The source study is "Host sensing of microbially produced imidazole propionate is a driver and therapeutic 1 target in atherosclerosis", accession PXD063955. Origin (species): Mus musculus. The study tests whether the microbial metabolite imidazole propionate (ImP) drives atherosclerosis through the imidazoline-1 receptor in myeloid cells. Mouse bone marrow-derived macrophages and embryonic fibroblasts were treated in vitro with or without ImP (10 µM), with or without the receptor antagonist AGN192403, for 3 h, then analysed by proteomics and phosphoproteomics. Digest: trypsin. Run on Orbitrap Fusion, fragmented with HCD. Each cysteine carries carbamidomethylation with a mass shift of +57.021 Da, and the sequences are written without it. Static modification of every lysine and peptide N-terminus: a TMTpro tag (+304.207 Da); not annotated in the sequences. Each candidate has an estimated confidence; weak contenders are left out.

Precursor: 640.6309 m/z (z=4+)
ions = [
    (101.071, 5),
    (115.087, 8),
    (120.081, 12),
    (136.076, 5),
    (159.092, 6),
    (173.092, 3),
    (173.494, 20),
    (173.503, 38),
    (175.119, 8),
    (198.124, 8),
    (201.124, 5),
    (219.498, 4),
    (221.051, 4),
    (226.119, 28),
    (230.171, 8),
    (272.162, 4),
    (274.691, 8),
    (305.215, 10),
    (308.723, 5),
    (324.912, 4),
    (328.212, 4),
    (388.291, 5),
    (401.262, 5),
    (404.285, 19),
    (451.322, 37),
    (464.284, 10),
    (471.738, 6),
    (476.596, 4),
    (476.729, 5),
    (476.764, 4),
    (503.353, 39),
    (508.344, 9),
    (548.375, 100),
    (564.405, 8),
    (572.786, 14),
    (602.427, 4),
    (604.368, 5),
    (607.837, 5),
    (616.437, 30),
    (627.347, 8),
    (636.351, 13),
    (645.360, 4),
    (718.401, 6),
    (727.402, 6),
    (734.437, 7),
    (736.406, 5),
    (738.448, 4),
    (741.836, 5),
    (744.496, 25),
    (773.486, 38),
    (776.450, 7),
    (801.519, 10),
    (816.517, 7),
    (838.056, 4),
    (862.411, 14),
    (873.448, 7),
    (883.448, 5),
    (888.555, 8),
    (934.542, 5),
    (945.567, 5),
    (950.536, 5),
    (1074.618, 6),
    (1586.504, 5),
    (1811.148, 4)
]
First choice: VVLQGSGEGTGLSALLPQPK
Estimated confidence: confident, 99%
Modified residues: only the fixed ones | Error: +0.6 ppm | Matched intensity: 54% | Source protein: Papillary Renal Cell carcinoma (Translocation-associated) (Prcc, Q9EQC8) | Location: 169-188 | Taxon: Mus musculus | Neutral mass: 2558.494 Da | Residues whose order the peaks leave open: G9-L16, P17-Q18
Ions assigned:
m/z 101.071: imm Q
m/z 198.124: internal PQ-CO
m/z 201.124: internal LS
m/z 226.119: internal PQ
m/z 272.162: internal TGL
m/z 274.691: y_2 2+
m/z 305.215: whole tag
m/z 404.285: b_1
m/z 451.322: y_1
m/z 503.353: b_2
m/z 548.375: y_2
m/z 616.437: b_3
m/z 744.496: b_4
m/z 773.486: y_4
m/z 801.519: b_5
m/z 888.555: b_6
m/z 945.567: b_7
m/z 1074.618: b_8